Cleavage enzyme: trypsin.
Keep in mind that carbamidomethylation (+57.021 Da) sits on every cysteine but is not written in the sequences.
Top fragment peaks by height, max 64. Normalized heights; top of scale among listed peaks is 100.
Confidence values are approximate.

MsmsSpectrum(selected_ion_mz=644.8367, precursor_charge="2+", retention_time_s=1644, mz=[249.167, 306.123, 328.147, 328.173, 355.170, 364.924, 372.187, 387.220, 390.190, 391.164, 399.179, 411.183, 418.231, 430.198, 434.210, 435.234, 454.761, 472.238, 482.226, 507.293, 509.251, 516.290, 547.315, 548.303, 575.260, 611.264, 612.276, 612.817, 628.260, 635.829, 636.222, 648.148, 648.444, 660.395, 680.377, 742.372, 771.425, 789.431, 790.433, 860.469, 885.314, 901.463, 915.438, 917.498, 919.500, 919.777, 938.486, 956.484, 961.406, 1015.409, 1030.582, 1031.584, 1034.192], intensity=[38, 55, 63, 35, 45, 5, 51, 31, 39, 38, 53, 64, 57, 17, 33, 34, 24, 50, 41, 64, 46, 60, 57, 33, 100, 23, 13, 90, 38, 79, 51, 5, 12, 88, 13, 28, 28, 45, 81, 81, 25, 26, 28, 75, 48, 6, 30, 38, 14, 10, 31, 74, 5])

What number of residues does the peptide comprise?
Residues: 12.

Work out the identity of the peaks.
547.315: y5; 660.395: y6; 789.431: y7; 860.469: y8; 917.498: y9; 1030.582: y10; 742.372: b7; 956.484: b9; 771.425: y7-H2O; 411.183: b4-H2O; 482.226: b5-H2O; 611.264: b6-H2O; 938.486: b9-H2O; 635.829: p-H2O++

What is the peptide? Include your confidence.
EELGAELLTGEK
Estimated confidence: almost certain